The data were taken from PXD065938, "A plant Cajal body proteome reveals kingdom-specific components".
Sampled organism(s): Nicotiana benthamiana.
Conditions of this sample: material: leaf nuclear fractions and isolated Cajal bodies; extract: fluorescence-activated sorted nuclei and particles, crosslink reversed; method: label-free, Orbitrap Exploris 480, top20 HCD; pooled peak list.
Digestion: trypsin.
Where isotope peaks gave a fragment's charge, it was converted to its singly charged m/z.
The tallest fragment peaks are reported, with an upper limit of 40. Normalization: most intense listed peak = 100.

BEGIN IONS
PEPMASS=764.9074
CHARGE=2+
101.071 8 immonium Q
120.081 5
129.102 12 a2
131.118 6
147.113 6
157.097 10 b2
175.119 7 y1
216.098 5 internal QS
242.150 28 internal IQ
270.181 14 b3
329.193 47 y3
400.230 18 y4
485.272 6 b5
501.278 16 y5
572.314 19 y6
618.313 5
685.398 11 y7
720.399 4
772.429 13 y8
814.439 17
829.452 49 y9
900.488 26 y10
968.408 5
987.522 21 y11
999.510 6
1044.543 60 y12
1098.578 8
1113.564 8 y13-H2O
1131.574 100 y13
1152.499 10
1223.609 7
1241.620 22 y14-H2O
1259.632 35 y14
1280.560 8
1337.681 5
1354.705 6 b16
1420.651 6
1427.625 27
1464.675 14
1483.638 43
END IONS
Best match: GVIQSGSAGSLATAPGR
Estimated probability: 0.99
Lower-ranked matches: none close
Formula: C63H109N21O23; Calculated monoisotopic mass: 1527.8005 Da; Precursor mass error: -0.2 ppm; Bond coverage: 14 of 16; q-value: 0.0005